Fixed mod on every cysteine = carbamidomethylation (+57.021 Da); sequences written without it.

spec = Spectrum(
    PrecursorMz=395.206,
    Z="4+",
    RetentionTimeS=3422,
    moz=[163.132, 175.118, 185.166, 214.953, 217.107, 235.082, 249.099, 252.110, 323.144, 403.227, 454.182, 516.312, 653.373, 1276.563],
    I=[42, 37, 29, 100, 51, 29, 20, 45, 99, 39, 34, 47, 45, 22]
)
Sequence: NHAMMLVQHLLDR (prob. 99%)
Chemical formula: C67H112N22O18S2; Share of listed intensity explained: 59%; Bonds covered: 7 of 12; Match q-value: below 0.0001; Neutral mass: 1576.795 Da; Residues whose order the peaks leave open: N1-H2, M5-Q8, L11-D12
Peaks accounted for: 175.12 y1, 403.23 y3, 516.31 y4, 653.37 y5, 252.11 b2, 323.14 b3, 454.18 b4, 235.08 b2-17

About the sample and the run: The sample originates from Mycobacterium tuberculosis. Conditions of this sample: material: cells; medium: Middlebrook 7H9 with OADC; extract: whole-cell lysate, in-gel trypsin digest. The proteins underwent trypsin digestion. Which instrument? Q Exactive.